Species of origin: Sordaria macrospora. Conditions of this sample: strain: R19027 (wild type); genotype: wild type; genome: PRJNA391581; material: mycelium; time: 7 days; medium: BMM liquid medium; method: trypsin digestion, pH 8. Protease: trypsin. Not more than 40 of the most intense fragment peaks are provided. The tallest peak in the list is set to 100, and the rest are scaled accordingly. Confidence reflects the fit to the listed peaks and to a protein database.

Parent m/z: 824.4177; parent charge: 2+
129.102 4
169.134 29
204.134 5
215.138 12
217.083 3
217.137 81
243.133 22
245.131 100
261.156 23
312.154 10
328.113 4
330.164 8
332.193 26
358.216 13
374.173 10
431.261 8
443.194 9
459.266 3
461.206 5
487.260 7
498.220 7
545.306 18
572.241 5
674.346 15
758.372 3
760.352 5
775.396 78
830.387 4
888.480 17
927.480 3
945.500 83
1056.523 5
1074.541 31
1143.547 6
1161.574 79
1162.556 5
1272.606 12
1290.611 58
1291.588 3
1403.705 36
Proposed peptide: IMIESEGITENVAGGK 99%
PTMs: none; Chemical formula: C69H118N18O26S; Calculated mass: 1646.8185 Da; Error: +1.4 ppm; Backbone bonds with an ion: 13 of 15; Organism: Sordaria macrospora; Observed mass: 1646.821 Da; Stretches of unproven order: I1-M2, G15-K16
Fragment ions:
129.102 4 y1-H2O
169.134 29 ?
204.134 5 y2
215.138 12 int(IT)
217.083 3 int(ES)
217.137 81 a2
243.133 22 int(IE)
245.131 100 b2
261.156 23 y3
312.154 10 int(IES-H2O)
328.113 4 ?
330.164 8 int(IES)
332.193 26 y4
358.216 13 b3
374.173 10 int(MIE)
431.261 8 y5
443.194 9 ?
459.266 3 a4
461.206 5 int(MIES)
487.260 7 b4
498.220 7 ?
545.306 18 y6
572.241 5 ?
674.346 15 y7
758.372 3 y8-NH3
760.352 5 b7
775.396 78 y8
830.387 4 ?
888.480 17 y9
927.480 3 y10-H2O
945.500 83 y10
1056.523 5 y11-H2O
1074.541 31 y11
1143.547 6 ?
1161.574 79 y12
1162.556 5 ?
1272.606 12 y13-H2O
1290.611 58 y13
1291.588 3 ?
1403.705 36 y14